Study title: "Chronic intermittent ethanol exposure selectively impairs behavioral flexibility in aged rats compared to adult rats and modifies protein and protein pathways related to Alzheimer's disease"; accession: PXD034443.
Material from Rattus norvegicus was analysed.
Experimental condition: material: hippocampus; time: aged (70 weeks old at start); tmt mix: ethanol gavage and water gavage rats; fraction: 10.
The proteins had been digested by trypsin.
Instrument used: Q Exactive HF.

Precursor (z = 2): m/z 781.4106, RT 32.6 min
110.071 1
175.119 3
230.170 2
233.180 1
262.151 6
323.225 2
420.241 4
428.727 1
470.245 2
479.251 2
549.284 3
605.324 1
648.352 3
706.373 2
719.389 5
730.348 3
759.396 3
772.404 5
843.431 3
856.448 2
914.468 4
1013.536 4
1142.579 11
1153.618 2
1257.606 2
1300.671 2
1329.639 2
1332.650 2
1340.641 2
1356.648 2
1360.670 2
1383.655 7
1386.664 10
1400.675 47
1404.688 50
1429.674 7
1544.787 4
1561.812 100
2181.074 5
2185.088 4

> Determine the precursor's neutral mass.
Result 1560.807 Da; calc: (m/z − 1.00728) × 2.

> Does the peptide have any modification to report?
Yes, it carries a TMTpro tag on the N-terminus.

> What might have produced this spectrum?
[TMTpro]-DEVAHTLTESR
Confidence in the match: 0.99
Other contenders: none

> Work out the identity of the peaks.
1561.812 [p+]; 1142.579 [y10+]; 262.151 [y2+]; 719.389 [b4+]; 772.404 [p-H2O++]; 420.241 [b1+]; 1013.536 [y9+]; 914.468 [y8+]; 843.431 [y7+]; 175.119 [y1+]; 648.352 [b3+]; 549.284 [b2+]; 706.373 [y6+]; 479.251 [b6++]; 856.448 [b5+]; 1153.618 [b8-H2O+]; 1300.671 [b9+]; 470.245 [b6-H2O++]; 605.324 [y5+]; 110.071 [H immonium]; 428.727 [b5++]

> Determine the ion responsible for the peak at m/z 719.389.
At m/z 719.389: b4+, corresponding to the first 4 residues (DEVA), charge 1+.

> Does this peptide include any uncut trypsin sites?
No missed sites.